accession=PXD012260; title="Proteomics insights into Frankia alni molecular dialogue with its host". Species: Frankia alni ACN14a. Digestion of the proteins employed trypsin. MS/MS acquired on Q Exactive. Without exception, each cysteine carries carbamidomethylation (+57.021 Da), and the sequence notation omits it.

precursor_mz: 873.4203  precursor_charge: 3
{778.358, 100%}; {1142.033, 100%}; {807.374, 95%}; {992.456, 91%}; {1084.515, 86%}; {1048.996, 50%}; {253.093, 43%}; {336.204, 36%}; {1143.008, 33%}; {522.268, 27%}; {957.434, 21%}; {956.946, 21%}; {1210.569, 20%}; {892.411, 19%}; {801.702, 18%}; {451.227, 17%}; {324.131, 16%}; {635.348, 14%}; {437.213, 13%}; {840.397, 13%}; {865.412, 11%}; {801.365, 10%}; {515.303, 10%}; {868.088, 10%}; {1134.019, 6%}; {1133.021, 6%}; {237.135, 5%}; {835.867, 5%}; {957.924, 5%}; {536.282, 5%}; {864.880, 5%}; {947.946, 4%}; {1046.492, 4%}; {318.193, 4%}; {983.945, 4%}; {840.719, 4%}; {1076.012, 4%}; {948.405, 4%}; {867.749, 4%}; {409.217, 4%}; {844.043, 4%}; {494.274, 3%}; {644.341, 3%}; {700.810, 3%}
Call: VVHDAIAEIDGVHSESEGEEPSRR [confident, 99%]
Mods: none
Calculated monoisotopic mass: 2617.2368 Da
Mass error: +0.9 ppm
Matched intensity: 87%
Bond coverage: 13 of 23
Order not shown by the fragments: G11-E15, S16-E19, P21-R24
What each peak is: int(VH) (237.135), int(HD) (253.093), b3-H2O (318.193), int(HDA) (324.131), b3 (336.204), b8-H2O++ (409.217), int(HDAI) (437.213), b4 (451.227), a5 (494.274), y4 (515.303), b5 (522.268), b6 (635.348), y5 (644.341), y14++ (778.358), y22+++ (807.374), y15++ (835.867), y23+++ (840.397), prec-NH3+++ (867.749), prec-NH3+++ isotope (868.088), y16++ (892.411), y17-H2O++ (947.946), y17-NH3++ (948.405), y17++ (956.946), y18-NH3++ (983.945), y18++ (992.456), y9 (1046.492), y19++ (1048.996), y20-NH3++ (1076.012), y20++ (1084.515), y21-H2O++ (1133.021), y21++ (1142.033), y22++ (1210.569)